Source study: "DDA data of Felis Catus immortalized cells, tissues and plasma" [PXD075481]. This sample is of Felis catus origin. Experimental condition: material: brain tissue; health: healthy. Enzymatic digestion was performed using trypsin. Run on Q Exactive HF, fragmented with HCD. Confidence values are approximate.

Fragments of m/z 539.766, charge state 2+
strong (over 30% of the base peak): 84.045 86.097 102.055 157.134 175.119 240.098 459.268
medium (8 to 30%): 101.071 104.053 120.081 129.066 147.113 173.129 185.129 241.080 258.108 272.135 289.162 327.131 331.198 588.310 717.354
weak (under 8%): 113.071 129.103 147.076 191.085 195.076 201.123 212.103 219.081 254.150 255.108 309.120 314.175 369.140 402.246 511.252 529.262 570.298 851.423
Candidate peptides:
#1 EQELQFER [90%]
Modified residues: none
Elemental formula: C46H71N13O17
Theoretical neutral mass: 1077.5091 Da
Intensity explained: 48%
From protein: Catenin delta 2 (CTNND2, A0ABI7XRI5)
Position in protein: 57-64
Protein's organism: Felis catus
Residues whose order the peaks leave open: E1-Q2, E3-E7
Marked peaks: 84.045 is immonium E-H2O | 86.097 is immonium L/I | 101.071 is immonium Q | 102.055 is a1 | 120.081 is immonium F | 175.119 is y1 | 240.098 is b2-H2O | 241.080 is b2-NH3 | 258.108 is b2 | 369.140 is b3-H2O
Looks chimeric with: AIEQSIEQEEGLNR, charge 3, m/z 539.27; its peaks: 185.129 is b2 | 289.162 is y2 | 402.246 is y3 | 459.268 is y4 | 529.262 is b5 | 588.310 is y5 | 717.354 is y6